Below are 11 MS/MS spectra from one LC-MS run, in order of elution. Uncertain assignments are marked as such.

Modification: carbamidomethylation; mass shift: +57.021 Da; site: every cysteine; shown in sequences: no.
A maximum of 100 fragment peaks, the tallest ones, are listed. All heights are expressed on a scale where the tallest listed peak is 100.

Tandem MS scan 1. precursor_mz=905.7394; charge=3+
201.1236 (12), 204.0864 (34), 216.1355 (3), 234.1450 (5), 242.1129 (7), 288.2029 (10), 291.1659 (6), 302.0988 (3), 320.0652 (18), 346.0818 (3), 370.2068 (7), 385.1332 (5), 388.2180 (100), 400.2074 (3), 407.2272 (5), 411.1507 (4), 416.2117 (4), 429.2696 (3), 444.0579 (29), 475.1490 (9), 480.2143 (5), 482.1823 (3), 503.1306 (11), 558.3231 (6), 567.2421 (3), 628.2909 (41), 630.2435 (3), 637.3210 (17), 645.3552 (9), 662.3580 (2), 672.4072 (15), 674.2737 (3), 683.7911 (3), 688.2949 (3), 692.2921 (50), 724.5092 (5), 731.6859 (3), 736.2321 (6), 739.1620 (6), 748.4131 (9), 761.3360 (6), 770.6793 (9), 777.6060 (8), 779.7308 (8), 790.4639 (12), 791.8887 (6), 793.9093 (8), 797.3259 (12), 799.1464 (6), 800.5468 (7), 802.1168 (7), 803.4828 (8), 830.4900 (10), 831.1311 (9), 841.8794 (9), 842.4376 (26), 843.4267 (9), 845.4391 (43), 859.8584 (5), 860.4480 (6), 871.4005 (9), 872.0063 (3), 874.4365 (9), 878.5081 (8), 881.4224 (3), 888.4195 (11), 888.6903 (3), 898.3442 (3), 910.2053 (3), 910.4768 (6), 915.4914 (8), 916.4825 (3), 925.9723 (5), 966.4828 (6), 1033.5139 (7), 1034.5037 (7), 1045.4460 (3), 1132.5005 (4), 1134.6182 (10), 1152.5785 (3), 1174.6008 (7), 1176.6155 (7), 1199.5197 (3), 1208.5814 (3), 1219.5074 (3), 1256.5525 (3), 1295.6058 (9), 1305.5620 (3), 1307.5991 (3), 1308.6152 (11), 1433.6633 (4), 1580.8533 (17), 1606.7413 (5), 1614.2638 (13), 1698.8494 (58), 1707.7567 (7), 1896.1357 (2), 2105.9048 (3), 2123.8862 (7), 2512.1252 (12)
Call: SVTNGSIASQKSNTHCSCYSDINGK - low
Precursor neutral mass: 2714.196 Da
Annotation: y4²⁺ (216.1355), b22²⁺ (1199.5197), b23 (2512.1252), b23²⁺ (1256.5525), y24-H2O²⁺ (1305.5620), b17-H2O²⁺ (871.4005)

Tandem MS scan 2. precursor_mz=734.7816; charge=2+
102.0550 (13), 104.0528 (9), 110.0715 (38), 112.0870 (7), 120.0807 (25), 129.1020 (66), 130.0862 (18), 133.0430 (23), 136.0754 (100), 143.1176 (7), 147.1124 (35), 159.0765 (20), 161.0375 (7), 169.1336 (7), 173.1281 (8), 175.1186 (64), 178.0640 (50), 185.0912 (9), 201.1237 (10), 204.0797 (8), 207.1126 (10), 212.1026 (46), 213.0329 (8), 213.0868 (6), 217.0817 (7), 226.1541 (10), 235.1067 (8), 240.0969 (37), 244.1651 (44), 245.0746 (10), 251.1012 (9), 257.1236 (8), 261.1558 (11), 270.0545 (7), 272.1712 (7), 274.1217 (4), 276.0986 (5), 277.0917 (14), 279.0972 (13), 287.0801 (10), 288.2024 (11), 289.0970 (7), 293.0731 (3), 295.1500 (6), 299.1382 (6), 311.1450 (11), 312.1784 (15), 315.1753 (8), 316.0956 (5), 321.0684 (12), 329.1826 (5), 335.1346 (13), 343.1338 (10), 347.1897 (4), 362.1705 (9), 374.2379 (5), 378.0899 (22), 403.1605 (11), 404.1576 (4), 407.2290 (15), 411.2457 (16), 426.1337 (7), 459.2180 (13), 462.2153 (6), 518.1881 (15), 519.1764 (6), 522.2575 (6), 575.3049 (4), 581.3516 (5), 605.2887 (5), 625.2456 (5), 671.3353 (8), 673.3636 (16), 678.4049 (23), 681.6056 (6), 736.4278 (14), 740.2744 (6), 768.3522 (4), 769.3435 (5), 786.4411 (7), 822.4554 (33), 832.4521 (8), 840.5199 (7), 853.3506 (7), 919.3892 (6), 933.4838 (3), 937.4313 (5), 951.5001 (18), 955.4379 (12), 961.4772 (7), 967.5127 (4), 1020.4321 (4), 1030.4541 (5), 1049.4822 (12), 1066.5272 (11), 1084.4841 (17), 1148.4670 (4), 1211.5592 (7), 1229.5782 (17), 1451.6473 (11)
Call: CCGATSYM[Oxidation]DYPK - very high
Modifications: oxidation on M8
Calculated mass: 1467.5469 Da
Explained intensity: 29%
Precursor neutral mass: 1467.549 Da
Residues the ladder does not order: S6-M8
Annotation: y1 (147.1124), y2 (244.1651), y3 (407.2290), y4 (522.2575), y7 (919.3892), y8 (1020.4321), b2 (321.0684), b3 (378.0899), y1-H2O (129.1020), y1-NH3 (130.0862), y2-H2O (226.1541), y5-CH4SO (605.2887), y6-CH4SO (768.3522), a1 (133.0430), a2 (293.0731), int CGA (289.0970), int YM[Oxidation]D (426.1337), Imm-M (104.0528), Imm-Y (136.0754)

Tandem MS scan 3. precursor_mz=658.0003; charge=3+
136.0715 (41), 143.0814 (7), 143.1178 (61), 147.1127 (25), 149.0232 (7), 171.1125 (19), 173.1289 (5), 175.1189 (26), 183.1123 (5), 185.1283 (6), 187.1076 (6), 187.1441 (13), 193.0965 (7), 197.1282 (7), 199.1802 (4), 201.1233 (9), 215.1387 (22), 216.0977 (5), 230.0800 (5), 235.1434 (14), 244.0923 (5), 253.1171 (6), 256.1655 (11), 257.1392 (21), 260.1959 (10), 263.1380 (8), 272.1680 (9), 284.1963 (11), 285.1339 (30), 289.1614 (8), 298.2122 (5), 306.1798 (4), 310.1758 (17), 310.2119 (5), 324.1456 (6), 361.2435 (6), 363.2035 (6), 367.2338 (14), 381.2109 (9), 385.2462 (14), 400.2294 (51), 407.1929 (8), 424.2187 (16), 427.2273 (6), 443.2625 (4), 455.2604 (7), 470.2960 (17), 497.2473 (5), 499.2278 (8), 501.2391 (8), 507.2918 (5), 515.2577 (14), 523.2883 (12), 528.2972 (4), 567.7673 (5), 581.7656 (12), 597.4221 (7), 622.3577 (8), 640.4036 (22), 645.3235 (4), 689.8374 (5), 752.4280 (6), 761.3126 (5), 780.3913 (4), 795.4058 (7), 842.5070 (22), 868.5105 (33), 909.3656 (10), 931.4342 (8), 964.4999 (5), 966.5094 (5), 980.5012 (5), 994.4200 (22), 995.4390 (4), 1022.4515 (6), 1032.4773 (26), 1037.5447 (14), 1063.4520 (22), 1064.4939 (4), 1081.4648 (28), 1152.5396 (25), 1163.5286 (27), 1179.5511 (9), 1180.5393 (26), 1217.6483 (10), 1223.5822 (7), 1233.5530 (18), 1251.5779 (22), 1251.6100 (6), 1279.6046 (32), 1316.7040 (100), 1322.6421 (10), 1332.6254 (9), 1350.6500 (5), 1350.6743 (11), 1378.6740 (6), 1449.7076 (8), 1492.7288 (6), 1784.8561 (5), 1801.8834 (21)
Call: GLGGETRPSHGDSVVVNYK - high
Modifications: none
Calculated mass: 1970.9810 Da
Explained intensity: 25%
Precursor neutral mass: 1970.979 Da
Residues the ladder does not order: G1-L2, G3-H10, G11-S13
Annotation: y1 (147.1127), y2 (310.1758), y3 (424.2187), y4 (523.2883), y5 (622.3577), y9 (980.5012), y17 (1801.8834), b2 (171.1125), b13 (1251.5779), b14 (1350.6500), b15 (1449.7076), y3-NH3 (407.1929), y17-NH3 (1784.8561), b11-NH3 (1032.4773), b13-H2O (1233.5530), b14-H2O (1332.6254), a2 (143.1178), a13 (1223.5822), a14 (1322.6421), int GGE (244.0923), int VVV (298.2122), int SVVV (385.2462)

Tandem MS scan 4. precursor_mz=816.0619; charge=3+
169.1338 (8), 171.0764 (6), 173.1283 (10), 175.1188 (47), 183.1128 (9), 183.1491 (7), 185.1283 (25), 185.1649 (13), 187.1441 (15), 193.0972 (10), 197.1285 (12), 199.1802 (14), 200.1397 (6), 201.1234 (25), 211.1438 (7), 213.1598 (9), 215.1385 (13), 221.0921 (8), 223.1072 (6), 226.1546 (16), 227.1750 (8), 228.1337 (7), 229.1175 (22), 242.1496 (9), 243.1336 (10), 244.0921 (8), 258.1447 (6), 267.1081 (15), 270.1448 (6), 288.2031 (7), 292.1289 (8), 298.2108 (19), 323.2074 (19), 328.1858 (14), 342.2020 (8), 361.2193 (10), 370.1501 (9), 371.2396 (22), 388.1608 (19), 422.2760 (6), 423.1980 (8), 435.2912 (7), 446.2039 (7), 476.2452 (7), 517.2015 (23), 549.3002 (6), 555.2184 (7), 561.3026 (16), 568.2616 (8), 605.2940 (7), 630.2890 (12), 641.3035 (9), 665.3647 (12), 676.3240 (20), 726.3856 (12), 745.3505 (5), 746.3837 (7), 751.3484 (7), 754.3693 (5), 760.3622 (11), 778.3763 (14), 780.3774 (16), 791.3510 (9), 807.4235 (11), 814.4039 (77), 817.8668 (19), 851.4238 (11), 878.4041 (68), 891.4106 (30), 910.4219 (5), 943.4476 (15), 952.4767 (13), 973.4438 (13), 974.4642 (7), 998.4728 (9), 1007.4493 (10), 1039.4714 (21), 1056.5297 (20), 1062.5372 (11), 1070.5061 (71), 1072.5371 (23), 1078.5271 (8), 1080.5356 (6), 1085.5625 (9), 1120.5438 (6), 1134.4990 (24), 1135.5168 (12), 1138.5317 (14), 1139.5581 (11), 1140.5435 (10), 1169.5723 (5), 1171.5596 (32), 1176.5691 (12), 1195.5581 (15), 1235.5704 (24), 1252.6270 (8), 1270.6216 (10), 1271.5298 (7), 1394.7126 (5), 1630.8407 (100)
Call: SYHELFNPPKVPM[Oxidation]VDDITGDR - high
Modifications: oxidation on M13
Calculated mass: 2445.1635 Da
Explained intensity: 25%
Precursor neutral mass: 2445.164 Da
Residues the ladder does not order: S1-H3, F6-N7, P8-V11, P12-V14, I17-D20
Annotation: y1 (175.1188), y5 (561.3026), y6 (676.3240), y7 (791.3510), y10 (1134.4990), b3 (388.1608), b4 (517.2015), b5 (630.2890), b7 (891.4106), b7²⁺ (446.2039), b16²⁺ (943.4476), y11-CH4SO (1169.5723), y20-NH3²⁺ (1171.5596), b3-H2O (370.1501), b19-NH3²⁺ (1070.5061), a2 (223.1072), int PPK (323.2074), int PPKV (422.2760)

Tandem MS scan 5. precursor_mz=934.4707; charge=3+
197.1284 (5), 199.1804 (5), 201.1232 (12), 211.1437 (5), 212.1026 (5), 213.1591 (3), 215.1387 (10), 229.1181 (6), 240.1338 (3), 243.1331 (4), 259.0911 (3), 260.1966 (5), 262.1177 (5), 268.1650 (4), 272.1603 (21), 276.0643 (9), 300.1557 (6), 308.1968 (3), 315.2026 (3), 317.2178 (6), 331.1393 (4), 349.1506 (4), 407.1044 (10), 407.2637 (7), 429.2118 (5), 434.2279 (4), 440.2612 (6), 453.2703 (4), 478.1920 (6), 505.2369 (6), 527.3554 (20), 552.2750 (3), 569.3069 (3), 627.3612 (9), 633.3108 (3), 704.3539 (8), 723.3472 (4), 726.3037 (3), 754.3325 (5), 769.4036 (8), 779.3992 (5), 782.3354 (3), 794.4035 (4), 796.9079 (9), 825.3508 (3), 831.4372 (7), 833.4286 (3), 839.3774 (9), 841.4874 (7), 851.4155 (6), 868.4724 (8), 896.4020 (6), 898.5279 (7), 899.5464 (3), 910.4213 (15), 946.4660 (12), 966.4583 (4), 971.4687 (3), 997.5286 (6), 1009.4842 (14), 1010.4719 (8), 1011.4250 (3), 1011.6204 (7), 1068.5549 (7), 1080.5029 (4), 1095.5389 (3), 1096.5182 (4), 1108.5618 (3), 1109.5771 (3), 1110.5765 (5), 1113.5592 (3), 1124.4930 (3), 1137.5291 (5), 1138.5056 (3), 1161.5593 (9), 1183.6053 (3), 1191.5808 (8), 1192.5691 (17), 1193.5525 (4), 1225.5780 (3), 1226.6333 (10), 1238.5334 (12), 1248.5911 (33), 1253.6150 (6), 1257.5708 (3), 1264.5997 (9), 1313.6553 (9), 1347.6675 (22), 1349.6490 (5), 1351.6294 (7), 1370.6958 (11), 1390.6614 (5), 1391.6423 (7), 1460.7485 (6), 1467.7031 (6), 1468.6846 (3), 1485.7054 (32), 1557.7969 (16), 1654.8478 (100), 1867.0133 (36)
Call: IAAQCSHAAVSCYEEIIEKNPGILK - high
Modifications: only the fixed ones
Calculated mass: 2800.3888 Da
Explained intensity: 12%
Precursor neutral mass: 2800.390 Da
Residues the ladder does not order: I1-A8, C12-I16, E18-N20, P21-I23, L24-K25
Annotation: y2 (260.1966), y5 (527.3554), y8 (898.5279), y9 (1011.6204), b8 (839.3774), b9 (910.4213), b10 (1009.4842), b11 (1096.5182), y22-H2O²⁺ (1264.5997), b12-H2O (1238.5334)

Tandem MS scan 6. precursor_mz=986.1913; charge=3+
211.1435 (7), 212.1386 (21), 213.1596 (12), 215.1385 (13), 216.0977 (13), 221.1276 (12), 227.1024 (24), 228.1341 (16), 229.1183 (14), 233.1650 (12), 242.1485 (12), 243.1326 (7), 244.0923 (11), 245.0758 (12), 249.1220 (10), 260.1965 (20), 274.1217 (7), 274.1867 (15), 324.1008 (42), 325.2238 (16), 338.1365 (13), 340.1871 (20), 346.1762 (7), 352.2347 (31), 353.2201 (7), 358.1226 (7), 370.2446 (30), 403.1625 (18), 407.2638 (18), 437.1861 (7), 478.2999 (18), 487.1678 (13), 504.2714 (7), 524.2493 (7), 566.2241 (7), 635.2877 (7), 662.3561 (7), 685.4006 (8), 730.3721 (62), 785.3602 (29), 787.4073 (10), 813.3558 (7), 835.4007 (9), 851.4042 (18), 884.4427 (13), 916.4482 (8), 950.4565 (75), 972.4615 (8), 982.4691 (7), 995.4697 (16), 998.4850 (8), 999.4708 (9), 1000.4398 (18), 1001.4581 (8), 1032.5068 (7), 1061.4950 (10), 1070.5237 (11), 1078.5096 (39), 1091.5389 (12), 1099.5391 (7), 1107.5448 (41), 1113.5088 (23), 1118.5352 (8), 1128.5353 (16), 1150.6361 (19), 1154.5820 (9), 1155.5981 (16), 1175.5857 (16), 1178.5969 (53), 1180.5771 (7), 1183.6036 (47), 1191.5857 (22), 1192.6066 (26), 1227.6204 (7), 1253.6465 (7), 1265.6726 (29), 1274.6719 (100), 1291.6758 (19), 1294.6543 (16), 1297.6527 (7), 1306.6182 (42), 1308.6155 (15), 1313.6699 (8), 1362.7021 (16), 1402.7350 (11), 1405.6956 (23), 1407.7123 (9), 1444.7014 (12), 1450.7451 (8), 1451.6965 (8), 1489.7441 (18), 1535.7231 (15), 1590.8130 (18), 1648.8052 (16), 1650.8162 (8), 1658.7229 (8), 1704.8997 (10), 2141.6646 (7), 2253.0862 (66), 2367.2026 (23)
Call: KIQPELTTNEVITSHDSSTNGLIAFIK - high
Modifications: none
Calculated mass: 2955.5553 Da
Explained intensity: 22%
Precursor neutral mass: 2955.552 Da
Residues the ladder does not order: K1-Q3, P4-I12, S17-G21, I26-K27
Annotation: y2 (260.1965), y3 (407.2638), y4 (478.2999), y11 (1150.6361), y12 (1265.6726), y13 (1402.7350), y14 (1489.7441), y15 (1590.8130), b3 (370.2446), b21 (2253.0862), b22²⁺ (1183.6036), y15-NH3²⁺ (787.4073), b3-H2O (352.2347), b3-NH3 (353.2201), b9-H2O²⁺ (504.2714), b18-NH3²⁺ (982.4691), b19-H2O²⁺ (1032.5068), b21-NH3²⁺ (1118.5352), int PEL (340.1871)

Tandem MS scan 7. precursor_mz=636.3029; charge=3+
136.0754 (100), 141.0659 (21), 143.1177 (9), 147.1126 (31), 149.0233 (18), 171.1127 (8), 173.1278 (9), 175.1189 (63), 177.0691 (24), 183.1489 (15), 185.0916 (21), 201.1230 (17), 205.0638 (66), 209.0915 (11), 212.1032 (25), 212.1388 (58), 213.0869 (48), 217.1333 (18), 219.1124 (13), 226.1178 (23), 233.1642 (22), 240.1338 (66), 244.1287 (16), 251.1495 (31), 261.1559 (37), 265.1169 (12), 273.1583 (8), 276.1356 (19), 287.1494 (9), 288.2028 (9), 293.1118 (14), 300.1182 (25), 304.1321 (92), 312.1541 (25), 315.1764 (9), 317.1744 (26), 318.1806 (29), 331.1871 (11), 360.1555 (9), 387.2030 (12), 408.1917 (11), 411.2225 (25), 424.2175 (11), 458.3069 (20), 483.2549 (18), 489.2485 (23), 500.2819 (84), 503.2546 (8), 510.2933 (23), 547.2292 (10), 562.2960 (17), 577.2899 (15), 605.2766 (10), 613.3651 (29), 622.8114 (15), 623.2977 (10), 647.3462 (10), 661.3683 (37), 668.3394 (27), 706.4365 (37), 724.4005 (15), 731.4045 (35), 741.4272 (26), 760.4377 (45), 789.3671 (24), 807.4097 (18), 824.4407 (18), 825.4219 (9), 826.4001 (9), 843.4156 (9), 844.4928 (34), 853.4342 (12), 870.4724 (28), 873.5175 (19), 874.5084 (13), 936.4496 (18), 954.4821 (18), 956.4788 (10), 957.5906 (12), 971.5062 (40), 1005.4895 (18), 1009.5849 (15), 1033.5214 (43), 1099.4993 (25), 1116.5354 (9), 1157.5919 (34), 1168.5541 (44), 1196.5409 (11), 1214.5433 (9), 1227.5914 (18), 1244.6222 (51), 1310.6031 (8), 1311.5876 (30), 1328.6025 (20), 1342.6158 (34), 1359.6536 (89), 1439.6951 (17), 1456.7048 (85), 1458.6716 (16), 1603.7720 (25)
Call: M[Oxidation]GVFPDSWFRPFYNK - very high
Modifications: oxidation on M1
Calculated mass: 1905.8872 Da
Explained intensity: 42%
Precursor neutral mass: 1905.887 Da
Residues the ladder does not order: M1-G2, P11-F12
Annotation: y1 (147.1126), y2 (261.1559), y3 (424.2175), y5 (668.3394), y6 (824.4407), y7 (971.5062), y8 (1157.5919), y9 (1244.6222), y9²⁺ (622.8114), y10 (1359.6536), y11 (1456.7048), y12 (1603.7720), b2 (205.0638), b3 (304.1321), y2-NH3 (244.1287), y6-NH3 (807.4097), y7-NH3 (954.4821), y9-NH3 (1227.5914), y10-NH3 (1342.6158), y13-NH3²⁺ (843.4156), b2-CH4SO (141.0659), b3-CH4SO (240.1338), b4-CH4SO (387.2030), a2 (177.0691), a3 (276.1356), int PDS (300.1182), int FPD (360.1555), int PFY (408.1917), int SWFR (577.2899), int PDSWFR (789.3671), Imm-Y (136.0754)

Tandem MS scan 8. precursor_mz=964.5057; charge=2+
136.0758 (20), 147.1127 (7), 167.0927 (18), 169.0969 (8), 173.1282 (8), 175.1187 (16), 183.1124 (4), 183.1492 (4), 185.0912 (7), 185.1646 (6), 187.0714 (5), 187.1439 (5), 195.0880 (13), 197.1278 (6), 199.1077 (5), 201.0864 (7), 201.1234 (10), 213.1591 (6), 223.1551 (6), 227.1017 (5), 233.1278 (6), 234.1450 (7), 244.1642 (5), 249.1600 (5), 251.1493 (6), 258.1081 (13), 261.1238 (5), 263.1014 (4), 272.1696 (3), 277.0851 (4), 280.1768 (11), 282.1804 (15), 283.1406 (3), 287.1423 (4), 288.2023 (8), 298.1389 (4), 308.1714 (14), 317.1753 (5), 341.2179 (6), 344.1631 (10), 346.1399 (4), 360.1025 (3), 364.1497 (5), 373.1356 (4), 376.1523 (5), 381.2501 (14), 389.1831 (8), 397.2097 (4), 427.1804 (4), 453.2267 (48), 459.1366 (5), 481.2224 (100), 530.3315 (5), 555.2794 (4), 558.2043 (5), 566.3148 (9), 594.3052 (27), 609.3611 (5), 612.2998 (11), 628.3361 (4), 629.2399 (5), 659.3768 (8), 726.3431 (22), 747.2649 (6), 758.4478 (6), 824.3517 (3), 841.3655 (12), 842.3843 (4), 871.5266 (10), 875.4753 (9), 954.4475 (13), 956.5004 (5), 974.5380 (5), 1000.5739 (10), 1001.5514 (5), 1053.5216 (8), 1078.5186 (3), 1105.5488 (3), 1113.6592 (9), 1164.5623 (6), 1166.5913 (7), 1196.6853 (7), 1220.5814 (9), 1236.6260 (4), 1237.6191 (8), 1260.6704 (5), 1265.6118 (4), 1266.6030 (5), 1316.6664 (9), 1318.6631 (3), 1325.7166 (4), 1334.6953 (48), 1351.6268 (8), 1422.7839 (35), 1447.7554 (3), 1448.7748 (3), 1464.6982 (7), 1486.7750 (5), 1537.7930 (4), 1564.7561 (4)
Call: [Acetyl]-MIGHLPAIVIDNGTGYSK - high
Modifications: acetylation on the N-terminus
Calculated mass: 1926.9873 Da
Explained intensity: 48%
Precursor neutral mass: 1926.997 Da
Residues the ladder does not order: M1-I2, P6-A7, T14-G15
Annotation: y1 (147.1127), y2 (234.1450), y3 (397.2097), y5 (555.2794), y6 (612.2998), y7 (726.3431), y8 (841.3655), y9 (954.4475), y10 (1053.5216), y11 (1166.5913), y13 (1334.6953), y14 (1447.7554), b2 (287.1423), b3 (344.1631), b4 (481.2224), b5 (594.3052), b8 (875.4753), b9 (974.5380), y8-NH3 (824.3517), y13-H2O (1316.6664), a4 (453.2267), a5 (566.3148), int LPA (282.1804), int IGH (308.1714), int PAIV (381.2501), int PAIVID (609.3611), Imm-Y (136.0758)
Looks chimeric with: ADAADPEM[Oxidation]LELVELEIR/2 at m/z 965.48, with y1 (175.1187), b2 (187.0714), b3 (258.1081), y2 (288.2023), y4 (530.3315), y7 (871.5266), y12 (1486.7750)

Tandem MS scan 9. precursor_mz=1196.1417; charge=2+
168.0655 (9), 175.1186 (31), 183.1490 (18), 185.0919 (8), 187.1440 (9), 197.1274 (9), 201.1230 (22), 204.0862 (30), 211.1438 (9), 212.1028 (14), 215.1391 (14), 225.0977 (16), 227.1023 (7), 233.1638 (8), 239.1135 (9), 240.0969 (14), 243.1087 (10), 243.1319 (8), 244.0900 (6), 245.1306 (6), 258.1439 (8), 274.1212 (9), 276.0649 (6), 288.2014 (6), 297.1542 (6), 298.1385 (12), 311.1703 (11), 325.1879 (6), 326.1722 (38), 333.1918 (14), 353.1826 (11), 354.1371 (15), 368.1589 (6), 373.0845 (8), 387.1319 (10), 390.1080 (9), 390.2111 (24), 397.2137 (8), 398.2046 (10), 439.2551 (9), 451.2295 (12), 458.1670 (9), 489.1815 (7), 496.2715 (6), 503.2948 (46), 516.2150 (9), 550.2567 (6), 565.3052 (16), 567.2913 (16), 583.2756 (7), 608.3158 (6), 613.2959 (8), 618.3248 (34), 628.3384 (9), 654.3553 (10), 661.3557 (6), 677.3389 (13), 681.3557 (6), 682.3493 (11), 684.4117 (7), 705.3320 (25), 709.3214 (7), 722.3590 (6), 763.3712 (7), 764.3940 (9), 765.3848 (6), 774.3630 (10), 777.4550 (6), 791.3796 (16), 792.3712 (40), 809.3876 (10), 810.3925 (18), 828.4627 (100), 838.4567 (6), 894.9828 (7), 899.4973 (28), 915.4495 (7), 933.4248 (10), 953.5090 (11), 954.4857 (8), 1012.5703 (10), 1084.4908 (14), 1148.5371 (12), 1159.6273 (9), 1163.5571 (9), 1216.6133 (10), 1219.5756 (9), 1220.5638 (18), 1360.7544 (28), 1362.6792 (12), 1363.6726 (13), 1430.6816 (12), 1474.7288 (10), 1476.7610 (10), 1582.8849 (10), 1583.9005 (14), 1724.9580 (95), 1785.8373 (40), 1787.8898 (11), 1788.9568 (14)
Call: QQLSQHSPNVLFLAPIDLGWK - high
Modifications: none
Calculated mass: 2390.2747 Da
Explained intensity: 40%
Precursor neutral mass: 2390.269 Da
Residues the ladder does not order: Q1-H6, P8-F12, P15-I16, W20-K21
Annotation: y2 (333.1918), y3 (390.2111), y4 (503.2948), y5 (618.3248), y7 (828.4627), y8 (899.4973), y9 (1012.5703), y14 (1582.8849), b6 (722.3590), b7 (809.3876), y16-H2O (1788.9568), y16-H2O²⁺ (894.9828), b2-H2O (239.1135), b2-NH3 (240.0969), b3-NH3 (353.1826), b5-H2O (567.2913), b6-NH3 (705.3320), b7-H2O (791.3796), b7-NH3 (792.3712), b11-NH3²⁺ (608.3158), b12-NH3 (1362.6792), b12-H2O²⁺ (681.3557), int PNV (311.1703), int PID (326.1722), int SPNV (398.2046), int PIDL (439.2551), int PIDLGW (682.3493), b12-NH3 iso1 (1363.6726), y14 iso1 (1583.9005)

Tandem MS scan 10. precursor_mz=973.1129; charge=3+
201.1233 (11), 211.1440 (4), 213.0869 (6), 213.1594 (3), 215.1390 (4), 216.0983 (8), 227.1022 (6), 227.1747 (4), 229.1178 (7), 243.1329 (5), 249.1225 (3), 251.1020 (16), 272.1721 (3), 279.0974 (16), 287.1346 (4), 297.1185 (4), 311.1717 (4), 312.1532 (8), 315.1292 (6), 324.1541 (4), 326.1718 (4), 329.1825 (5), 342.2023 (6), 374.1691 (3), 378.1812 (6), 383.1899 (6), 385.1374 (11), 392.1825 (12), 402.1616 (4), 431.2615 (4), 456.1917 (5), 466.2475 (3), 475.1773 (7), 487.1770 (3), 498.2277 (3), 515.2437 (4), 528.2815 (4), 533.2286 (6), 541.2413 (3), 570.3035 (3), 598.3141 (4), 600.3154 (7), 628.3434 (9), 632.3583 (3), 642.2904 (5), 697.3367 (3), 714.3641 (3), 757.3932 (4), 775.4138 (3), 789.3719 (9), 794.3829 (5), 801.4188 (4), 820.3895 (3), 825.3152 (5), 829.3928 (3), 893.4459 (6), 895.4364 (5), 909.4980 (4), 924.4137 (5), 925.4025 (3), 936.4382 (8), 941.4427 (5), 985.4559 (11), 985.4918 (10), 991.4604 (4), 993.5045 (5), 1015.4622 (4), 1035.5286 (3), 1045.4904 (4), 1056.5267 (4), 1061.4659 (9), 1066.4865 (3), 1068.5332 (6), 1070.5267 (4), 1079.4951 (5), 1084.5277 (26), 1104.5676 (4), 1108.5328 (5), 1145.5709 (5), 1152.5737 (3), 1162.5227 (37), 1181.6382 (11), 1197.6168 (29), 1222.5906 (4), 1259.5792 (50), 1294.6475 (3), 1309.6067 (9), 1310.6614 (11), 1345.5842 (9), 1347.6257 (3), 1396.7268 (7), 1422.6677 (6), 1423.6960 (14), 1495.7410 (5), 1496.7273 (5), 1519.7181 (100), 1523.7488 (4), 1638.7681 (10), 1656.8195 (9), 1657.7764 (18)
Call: DYILETASKPDFDYPPEFFTYCAK - high
Modifications: only the fixed ones
Calculated mass: 2916.3204 Da
Explained intensity: 25%
Precursor neutral mass: 2916.317 Da
Residues the ladder does not order: D1-Y2, L4-D13, C22-K24
Annotation: y3 (378.1812), y4 (541.2413), y5 (642.2904), y6 (789.3719), y7 (936.4382), y8²⁺ (533.2286), y9 (1162.5227), y10 (1259.5792), y11 (1422.6677), b2 (279.0974), b3 (392.1825), b17²⁺ (991.4604), y2-NH3 (201.1233), b3-H2O (374.1691), a2 (251.1020), int PPE (324.1541)
Looks chimeric with: LSQADITVFTALHPLFTHVYEENDR/3 at m/z 972.82, with b3 (329.1825), b5 (515.2437), y7 (924.4137), y8 (1061.4659), y12 (1519.7181)

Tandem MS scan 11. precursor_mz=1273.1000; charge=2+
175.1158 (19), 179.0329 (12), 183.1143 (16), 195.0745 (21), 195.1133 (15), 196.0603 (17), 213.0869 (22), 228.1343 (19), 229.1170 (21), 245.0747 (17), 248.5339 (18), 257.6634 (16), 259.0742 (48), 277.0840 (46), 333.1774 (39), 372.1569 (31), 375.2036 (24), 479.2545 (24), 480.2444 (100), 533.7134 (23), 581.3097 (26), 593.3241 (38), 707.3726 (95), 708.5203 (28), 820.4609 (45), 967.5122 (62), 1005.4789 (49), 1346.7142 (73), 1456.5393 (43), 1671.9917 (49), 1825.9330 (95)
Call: EM[Oxidation]LDESPGPLNFTMFINLFGEK - high
Modifications: oxidation on M2
Calculated mass: 2544.1916 Da
Explained intensity: 53%
Precursor neutral mass: 2544.185 Da
Residues the ladder does not order: E1-M2, L3-M14, G20-K22
Annotation: y3 (333.1774), y4 (480.2444), y5 (593.3241), y6 (707.3726), y7 (820.4609), y8 (967.5122), b2 (277.0840), b2-CH4SO (213.0869), b2-H2O (259.0742), b3-H2O (372.1569), int LN (228.1343), int LD (229.1170), int DE (245.0747), int LNF (375.2036)

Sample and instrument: The origin of the sample is Schistosoma mansoni. Sample details: material: male head; time: adult, 45 days after mouse infection; sex: male. Enzymatic digestion was performed using trypsin.